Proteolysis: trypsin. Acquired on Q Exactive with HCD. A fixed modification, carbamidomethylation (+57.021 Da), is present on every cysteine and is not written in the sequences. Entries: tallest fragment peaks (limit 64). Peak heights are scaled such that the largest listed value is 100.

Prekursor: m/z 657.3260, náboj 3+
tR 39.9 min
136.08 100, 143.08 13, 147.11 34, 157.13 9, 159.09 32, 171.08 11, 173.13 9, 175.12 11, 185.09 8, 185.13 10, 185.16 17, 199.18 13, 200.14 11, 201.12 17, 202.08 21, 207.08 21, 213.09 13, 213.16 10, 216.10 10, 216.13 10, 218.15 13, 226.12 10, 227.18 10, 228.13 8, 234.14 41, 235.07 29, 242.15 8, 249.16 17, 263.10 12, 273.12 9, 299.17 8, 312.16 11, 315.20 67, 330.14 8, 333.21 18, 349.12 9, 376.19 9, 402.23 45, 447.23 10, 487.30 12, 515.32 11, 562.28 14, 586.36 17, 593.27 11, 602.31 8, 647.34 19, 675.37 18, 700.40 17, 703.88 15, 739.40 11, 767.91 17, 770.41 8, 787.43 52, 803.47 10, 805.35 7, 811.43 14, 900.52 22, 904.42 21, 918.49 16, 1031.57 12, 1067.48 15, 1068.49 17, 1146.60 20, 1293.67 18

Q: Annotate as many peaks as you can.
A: 147.11 = y1 +K, 234.14 = y2 +S, 333.21 = y3 +V, 562.28 = y5 +ND, 675.37 = y6 +L, 803.47 = y7 +K, 402.23 = y7++, 918.49 = y8 +D, 1031.57 = y9 +L, 1146.60 = y10 +D, 1293.67 = y11 +F, 647.34 = y11++, 703.88 = y12++ +L, 739.40 = y13++ +A, 767.91 = y14++ +G, 811.43 = y15++ +S, 235.07 = b2 +M[+15.9949]S, 349.12 = b3 +N, 216.13 = y2-H2O, 315.20 = y3-H2O, 171.08 = b2-CH4SO, 207.08 = a2, 157.13 = internal AL-CO, 185.13 = internal AL, 200.14 = internal LN-CO, 202.08 = internal SN, 216.10 = internal SGA, 228.13 = internal LN, 242.15 = internal GAL, 263.10 = internal FD, 330.14 = internal NSGA, 376.19 = internal LFD, 447.23 = internal ALFD

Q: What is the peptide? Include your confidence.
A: M[+15.9949]SNSGALFDLDKLNDVSK, probability 99%